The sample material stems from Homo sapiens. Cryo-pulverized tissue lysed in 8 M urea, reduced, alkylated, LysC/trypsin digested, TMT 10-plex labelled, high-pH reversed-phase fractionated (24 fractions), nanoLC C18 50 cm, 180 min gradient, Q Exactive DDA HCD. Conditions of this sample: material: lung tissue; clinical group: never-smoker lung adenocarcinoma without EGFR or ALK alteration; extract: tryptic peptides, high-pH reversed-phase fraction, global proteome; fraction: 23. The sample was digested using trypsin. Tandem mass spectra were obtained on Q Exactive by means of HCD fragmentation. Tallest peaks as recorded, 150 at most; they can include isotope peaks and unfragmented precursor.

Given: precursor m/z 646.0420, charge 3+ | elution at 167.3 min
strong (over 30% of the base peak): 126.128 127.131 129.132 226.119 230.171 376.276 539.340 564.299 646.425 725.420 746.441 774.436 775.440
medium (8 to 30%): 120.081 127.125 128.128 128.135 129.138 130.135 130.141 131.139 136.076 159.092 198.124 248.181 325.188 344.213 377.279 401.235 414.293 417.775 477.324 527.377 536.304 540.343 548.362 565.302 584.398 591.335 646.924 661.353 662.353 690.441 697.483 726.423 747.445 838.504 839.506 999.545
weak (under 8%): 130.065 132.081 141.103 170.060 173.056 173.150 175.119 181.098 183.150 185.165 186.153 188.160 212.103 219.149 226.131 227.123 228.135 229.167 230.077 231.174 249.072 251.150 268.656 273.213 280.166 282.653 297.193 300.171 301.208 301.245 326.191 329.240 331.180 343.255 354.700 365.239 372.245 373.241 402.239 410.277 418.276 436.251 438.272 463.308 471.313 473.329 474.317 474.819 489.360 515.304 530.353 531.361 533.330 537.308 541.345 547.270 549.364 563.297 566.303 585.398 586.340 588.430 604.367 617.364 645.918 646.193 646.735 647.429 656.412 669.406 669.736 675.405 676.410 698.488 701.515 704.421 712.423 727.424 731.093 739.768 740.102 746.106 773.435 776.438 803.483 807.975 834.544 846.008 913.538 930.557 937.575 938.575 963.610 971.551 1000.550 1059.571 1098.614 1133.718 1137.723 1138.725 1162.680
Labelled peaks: 376.276: y1 | 539.340: y2 | 725.420: y3 | 838.504: y4 | 937.575: y5 | 1162.680: y7 | 344.213: b1 | 401.235: b2 | 564.299: b3 | 661.353: b4 | 774.436: b5 | 999.545: b7 | 1098.614: b8 | 354.700: y3-17^2+ | 547.270: b3-17 | 373.241: a2 | 536.304: a3 | 746.441: a5 | 971.551: a7 | 198.124: internal PQ-28 | 226.119: internal PQ | 228.135: internal QV | 300.171: internal IW | 325.188: internal PQV | 438.272: internal IPQV | 136.076: immonium Y | 159.092: immonium W | 230.171: whole tag | 126.128: tag reporter | 127.125: tag reporter | 127.131: tag reporter | 128.128: tag reporter | 128.135: tag reporter | 129.132: tag reporter | 129.138: tag reporter | 130.135: tag reporter | 130.141: tag reporter | 131.139: tag reporter | 227.123: internal PQ isotope | 231.174: whole tag isotope | 326.191: internal PQV isotope | 377.279: y1 isotope | 402.239: b2 isotope | 537.308: a3 isotope | 540.343: y2 isotope | 541.345: y2 2nd isotope | 565.302: b3 isotope | 566.303: b3 2nd isotope | 662.353: b4 isotope | 726.423: y3 isotope | 727.424: y3 2nd isotope | 747.445: a5 isotope | 775.440: b5 isotope | 776.438: b5 2nd isotope | 839.506: y4 isotope | 938.575: y5 isotope | 1000.550: b7 isotope
Sequence: [+229.1629]-NGYPIPQVIWYK[+229.1629]
Chance of being right: 0.99
PTMs: a TMT 6/10/11-plex tag on the N-terminus and a TMT 6/10/11-plex tag on K12
Molecular formula: C89[13C]8H144N18[15N]2O21
Monoisotopic mass: 1935.1024 Da
Precursor mass error: +0.9 ppm
Bond coverage: 10 of 11
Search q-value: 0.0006
Protein match: Cell surface glycoprotein MUC18 (MCAM, P43121)
Protein positions: 165-176
Species: Homo sapiens
Measured neutral mass: 1935.104 Da
Residues the ladder does not order: P6-Q7